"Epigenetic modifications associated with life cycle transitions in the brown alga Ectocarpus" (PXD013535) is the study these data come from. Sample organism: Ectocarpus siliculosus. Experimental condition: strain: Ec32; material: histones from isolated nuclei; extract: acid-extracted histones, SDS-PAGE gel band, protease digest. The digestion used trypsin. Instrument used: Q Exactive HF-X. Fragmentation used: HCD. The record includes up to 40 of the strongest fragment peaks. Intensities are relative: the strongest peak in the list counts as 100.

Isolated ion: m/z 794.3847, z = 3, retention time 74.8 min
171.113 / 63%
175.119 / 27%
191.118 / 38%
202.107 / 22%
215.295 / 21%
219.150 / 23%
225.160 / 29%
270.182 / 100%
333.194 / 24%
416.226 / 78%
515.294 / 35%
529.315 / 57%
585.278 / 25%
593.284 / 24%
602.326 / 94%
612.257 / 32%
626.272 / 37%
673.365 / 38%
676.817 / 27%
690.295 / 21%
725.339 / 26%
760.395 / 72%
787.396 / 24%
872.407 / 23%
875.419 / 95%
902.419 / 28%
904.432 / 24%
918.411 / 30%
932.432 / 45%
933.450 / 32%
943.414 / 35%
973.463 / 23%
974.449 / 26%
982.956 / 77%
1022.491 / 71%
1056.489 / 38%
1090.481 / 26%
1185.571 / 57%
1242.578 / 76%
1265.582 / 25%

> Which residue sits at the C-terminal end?
The residue is arginine (R).

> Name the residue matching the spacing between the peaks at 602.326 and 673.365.
Gap: 71.039 | Match: alanine (A) | Residue mass: 71.037

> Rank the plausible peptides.
1) GLVFPTDKEEGWFDSASVGSPR (0.98)

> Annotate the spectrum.
175.119 y1, 416.226 y4, 515.294 y5, 602.326 y6, 673.365 y7, 760.395 y8, 875.419 y9, 1022.491 y10, 1265.582 y12, 982.956 y18^2+, 1056.489 y19^2+, 171.113 b2, 270.182 b3

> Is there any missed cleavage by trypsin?
Cleavage did not occur after K8; the total is 1.

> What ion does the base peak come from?
Peak m/z 270.182 -> b3: the first 3 residues (GLV), charge 1+.

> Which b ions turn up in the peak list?
b2 and b3.